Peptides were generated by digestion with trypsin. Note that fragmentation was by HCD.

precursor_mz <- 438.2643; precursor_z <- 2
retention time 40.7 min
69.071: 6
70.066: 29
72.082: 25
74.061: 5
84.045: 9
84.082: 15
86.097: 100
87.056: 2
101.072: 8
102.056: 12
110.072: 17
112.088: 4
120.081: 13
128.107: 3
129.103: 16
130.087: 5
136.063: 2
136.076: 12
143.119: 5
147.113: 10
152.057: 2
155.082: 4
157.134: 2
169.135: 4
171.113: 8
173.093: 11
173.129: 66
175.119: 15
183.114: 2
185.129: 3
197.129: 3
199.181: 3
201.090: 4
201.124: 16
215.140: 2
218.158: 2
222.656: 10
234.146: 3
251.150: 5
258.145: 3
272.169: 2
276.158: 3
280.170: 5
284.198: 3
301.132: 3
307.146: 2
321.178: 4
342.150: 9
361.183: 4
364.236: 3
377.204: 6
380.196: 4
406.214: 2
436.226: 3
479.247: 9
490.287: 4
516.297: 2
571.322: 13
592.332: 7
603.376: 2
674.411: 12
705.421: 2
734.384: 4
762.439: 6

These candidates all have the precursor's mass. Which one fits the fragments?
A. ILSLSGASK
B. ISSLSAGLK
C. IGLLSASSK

Answer: C
Matched b and y ions by option: 3 for A, 3 for B and 9 for C.

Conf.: confident
Annotated peaks:
* 147.113 = y1
* 234.146 = y2
* 321.178 = y3
* 479.247 = y5
* 592.332 = y6
* 705.421 = y7
* 762.439 = y8
* 171.113 = b2
* 284.198 = b3
* 129.103 = y1-18
* 130.087 = y1-17
* 143.119 = a2
* 84.082 = immonium K-17
* 86.097 = immonium L/I